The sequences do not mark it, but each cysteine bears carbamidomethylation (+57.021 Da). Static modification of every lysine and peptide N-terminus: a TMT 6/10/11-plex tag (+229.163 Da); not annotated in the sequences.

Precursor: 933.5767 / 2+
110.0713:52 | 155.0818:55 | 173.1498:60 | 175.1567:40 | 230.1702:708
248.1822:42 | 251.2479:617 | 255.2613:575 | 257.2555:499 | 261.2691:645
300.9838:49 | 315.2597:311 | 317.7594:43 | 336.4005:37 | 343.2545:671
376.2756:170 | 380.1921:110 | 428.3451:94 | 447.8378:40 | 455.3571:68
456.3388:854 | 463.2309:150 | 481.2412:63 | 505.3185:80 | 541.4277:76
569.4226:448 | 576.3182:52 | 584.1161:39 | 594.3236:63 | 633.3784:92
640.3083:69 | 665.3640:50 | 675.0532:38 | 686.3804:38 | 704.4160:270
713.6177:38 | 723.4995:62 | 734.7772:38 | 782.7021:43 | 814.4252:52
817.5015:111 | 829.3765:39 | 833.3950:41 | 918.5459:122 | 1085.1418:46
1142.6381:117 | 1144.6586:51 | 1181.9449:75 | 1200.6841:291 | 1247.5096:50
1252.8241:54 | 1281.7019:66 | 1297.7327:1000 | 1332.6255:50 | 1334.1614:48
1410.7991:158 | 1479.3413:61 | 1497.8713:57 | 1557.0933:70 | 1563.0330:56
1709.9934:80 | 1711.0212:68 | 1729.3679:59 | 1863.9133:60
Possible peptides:
  IILPGPQTIAQEK, 0.99
Molecular formula: C80[13C]8H150N18[15N]2O23; Calculated monoisotopic mass: 1865.1392 Da; Matched intensity: 55%; Bonds covered: 11 of 12; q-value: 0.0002; Protein: Thymosin beta (MGAL_10B004180, A0A8B6DGC1); Residues: 73-85; Observed mass: 1865.139 Da; Residues the ladder does not order: P6-Q7
Peaks accounted for: {"155.0818": "PG internal", "230.1702": "tag ion", "315.2597": "a1", "343.2545": "b1", "376.2756": "y1", "380.1921": "PGPQ internal", "428.3451": "a2", "456.3388": "b2", "481.2412": "PGPQT internal", "505.3185": "y2", "541.4277": "a3", "569.4226": "b3", "594.3236": "PGPQTI internal", "633.3784": "y3", "704.4160": "y4", "723.4995": "b5", "817.5015": "y5", "918.5459": "y6", "1200.6841": "y9", "1297.7327": "y10"}

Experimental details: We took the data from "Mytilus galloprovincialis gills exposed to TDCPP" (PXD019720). The origin of the sample is Mytilus galloprovincialis. Recorded for this sample: run type: fraction series; material: gills; mixed conditions: control, solvent control (acetone) and TDCPP 10 µg/L at 7 and 28 days; extract: high pH reversed-phase peptide fraction; fraction: fraction 7. The proteins underwent trypsin digestion. MS used: LTQ Orbitrap Elite.